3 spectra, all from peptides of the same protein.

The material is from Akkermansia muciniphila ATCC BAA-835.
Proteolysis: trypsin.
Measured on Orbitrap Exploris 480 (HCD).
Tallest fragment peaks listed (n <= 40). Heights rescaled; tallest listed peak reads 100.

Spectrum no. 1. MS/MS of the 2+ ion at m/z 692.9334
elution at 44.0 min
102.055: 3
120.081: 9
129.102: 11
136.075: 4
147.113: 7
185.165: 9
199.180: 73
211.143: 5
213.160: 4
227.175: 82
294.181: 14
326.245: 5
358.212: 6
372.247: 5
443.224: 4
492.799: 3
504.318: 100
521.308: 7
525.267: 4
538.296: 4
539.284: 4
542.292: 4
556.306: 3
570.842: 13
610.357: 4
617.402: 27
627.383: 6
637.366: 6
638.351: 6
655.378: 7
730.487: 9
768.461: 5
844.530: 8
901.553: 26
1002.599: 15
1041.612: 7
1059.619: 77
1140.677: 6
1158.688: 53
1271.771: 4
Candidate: ILVGTGNILPLFK, high
Peak annotations: y1 at 147.11 | y2 at 294.18 | y4 at 504.32 | y5 at 617.40 | y6 at 730.49 | y7 at 844.53 | y8 at 901.55 | y9 at 1002.60 | y10 at 1059.62 | y11 at 1158.69 | y12 at 1271.77 | b2 at 227.18 | b3 at 326.25 | b7 at 655.38 | b8 at 768.46 | y1-H2O at 129.10 | y9-H2O 2+ at 492.80 | y10-H2O at 1041.61 | y10-H2O 2+ at 521.31 | y11-H2O at 1140.68 | y11-H2O 2+ at 570.84 | y12-H2O 2+ at 627.38 | b7-H2O at 637.37 | b7-NH3 at 638.35 | a2 at 199.18 | LV-CO internal at 185.17 | LP internal at 211.14 | LV internal at 213.16 | PLF internal at 358.21 | imm F at 120.08

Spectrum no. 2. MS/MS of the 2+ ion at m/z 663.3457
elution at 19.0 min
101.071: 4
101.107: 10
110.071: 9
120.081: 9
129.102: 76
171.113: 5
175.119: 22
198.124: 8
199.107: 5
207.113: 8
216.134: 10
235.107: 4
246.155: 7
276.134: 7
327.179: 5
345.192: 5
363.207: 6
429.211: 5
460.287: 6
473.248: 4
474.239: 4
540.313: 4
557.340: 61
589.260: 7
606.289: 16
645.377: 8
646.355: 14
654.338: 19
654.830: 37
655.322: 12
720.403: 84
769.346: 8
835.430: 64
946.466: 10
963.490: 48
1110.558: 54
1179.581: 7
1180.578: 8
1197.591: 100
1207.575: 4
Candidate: KSFQDYPTIAR, high
Peak annotations: y1 at 175.12 | y2 at 246.16 | y4 at 460.29 | y5 at 557.34 | y6 at 720.40 | y7 at 835.43 | y8 at 963.49 | y9 at 1110.56 | y10 at 1197.59 | b2 at 216.13 | b3 at 363.21 | b5 at 606.29 | b6 at 769.35 | y5-NH3 at 540.31 | y8-NH3 at 946.47 | y10-H2O at 1179.58 | b2-H2O at 198.12 | b2-NH3 at 199.11 | b3-H2O at 345.19 | b4-H2O at 473.25 | b4-NH3 at 474.24 | b5-NH3 at 589.26 | a1 at 101.11 | precursor-H2O 2+ at 654.34 | precursor-NH3 2+ at 654.83 | SF-CO internal at 207.11 | SF internal at 235.11 | FQ internal at 276.13 | imm Q at 101.07 | imm F at 120.08 | y10-H2O 13C at 1180.58

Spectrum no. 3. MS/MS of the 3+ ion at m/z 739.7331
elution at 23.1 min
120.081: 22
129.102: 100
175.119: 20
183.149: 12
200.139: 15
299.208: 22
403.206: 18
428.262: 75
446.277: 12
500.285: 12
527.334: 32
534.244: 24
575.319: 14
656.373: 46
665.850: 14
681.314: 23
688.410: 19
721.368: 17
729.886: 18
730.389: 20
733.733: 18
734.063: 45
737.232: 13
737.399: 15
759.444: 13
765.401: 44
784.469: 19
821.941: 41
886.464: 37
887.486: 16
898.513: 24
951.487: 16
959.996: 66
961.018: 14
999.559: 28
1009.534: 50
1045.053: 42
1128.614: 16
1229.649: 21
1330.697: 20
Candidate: KAVFELAQTTETNKEVPGVR, high
Peak annotations: y1 at 175.12 | y4 at 428.26 | y5 at 527.33 | y6 at 656.37 | y7 at 784.47 | y8 at 898.51 | y9 at 999.56 | y9 2+ at 500.29 | y11 at 1229.65 | y12 at 1330.70 | y12 2+ at 665.85 | y13 2+ at 729.89 | y14 2+ at 765.40 | y15 2+ at 821.94 | y16 2+ at 886.46 | y17 2+ at 960.00 | y18 2+ at 1009.53 | y19 2+ at 1045.05 | b2 at 200.14 | b3 at 299.21 | b4 at 446.28 | b5 at 575.32 | b6 at 688.41 | b7 at 759.44 | y13-NH3 2+ at 721.37 | y17-NH3 2+ at 951.49 | precursor-H2O 3+ at 733.73 | precursor-NH3 3+ at 734.06 | imm F at 120.08 | y13 2+ 13C at 730.39

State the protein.
DUF4340 domain-containing protein (Amuc_0006, B2UL64).

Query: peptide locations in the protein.
ILVGTGNILPLFK (183-195), KAVFELAQTTETNKEVPGVR (334-353), KSFQDYPTIAR (382-392).

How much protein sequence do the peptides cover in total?
The peptides include 44 of the 684 residues of the protein (6%).